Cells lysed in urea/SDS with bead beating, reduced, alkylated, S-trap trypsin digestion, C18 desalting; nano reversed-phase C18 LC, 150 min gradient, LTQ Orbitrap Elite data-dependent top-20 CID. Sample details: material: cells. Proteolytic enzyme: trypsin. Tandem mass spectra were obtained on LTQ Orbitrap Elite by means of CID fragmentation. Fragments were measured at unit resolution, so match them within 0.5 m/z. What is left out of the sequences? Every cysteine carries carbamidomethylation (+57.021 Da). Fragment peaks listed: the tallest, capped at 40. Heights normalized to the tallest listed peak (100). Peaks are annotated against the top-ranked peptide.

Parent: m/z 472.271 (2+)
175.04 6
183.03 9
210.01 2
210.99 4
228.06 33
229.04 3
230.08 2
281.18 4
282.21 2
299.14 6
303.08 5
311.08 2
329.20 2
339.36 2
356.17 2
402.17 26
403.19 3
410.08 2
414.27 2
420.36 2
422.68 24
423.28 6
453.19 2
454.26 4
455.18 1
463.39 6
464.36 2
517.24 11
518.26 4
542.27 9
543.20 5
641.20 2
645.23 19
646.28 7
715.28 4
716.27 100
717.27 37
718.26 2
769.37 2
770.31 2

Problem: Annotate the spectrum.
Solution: 175.04: y1 +R, 303.08: y2 +Q, 402.17: y3 +V, 517.24: y4 +D, 645.23: y5 +Q, 716.27: y6 +A, 422.68: y7^2+ +K, 228.06: b2 +VK, 299.14: b3 +A, 542.27: b5 +QD, 641.20: b6 +V, 769.37: b7 +Q, 210.01: b2-18, 210.99: b2-17, 281.18: b3-18, 463.39: prec-18^2+, 403.19: y3 isotope, 518.26: y4 isotope, 646.28: y5 isotope, 717.27: y6 isotope

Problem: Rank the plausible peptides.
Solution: VKAQDVQR
Confidence in the match: 0.99